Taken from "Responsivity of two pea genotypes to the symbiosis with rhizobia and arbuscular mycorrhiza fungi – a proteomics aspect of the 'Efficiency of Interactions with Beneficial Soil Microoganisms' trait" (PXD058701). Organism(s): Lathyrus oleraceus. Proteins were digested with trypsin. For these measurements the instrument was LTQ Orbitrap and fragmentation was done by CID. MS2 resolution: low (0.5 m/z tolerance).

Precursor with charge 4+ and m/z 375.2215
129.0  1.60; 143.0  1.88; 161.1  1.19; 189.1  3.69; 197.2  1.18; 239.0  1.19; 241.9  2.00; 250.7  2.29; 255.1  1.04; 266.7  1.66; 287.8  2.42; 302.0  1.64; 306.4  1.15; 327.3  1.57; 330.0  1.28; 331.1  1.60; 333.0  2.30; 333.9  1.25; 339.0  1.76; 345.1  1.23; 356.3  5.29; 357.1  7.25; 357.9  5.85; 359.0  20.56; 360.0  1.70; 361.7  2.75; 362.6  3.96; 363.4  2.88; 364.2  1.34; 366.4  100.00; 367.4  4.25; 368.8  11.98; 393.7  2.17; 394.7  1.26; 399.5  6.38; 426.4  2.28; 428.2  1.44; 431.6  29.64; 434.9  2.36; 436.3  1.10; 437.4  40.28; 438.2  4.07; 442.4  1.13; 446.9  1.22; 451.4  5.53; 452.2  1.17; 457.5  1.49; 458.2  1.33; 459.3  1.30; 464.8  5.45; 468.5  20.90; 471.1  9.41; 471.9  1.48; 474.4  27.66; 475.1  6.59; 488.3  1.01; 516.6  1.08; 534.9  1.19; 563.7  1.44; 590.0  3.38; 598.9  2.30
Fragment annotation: 434.9 = y8^2; 598.9 = y11^2 +AEK
Proposed sequence: TTVAEKAPAEKKPK, 0.90
Modifications: none; Molecular formula: C66H116N18O21; Theoretical neutral mass: 1496.8562 Da; Protein: Histone H2B (KIW84_075975, A0A9D4VWT4); Taxon: Pisum sativum; Neutral mass: 1496.857 Da; Order not shown by the fragments: T1-V3, A4-K6, A7-K14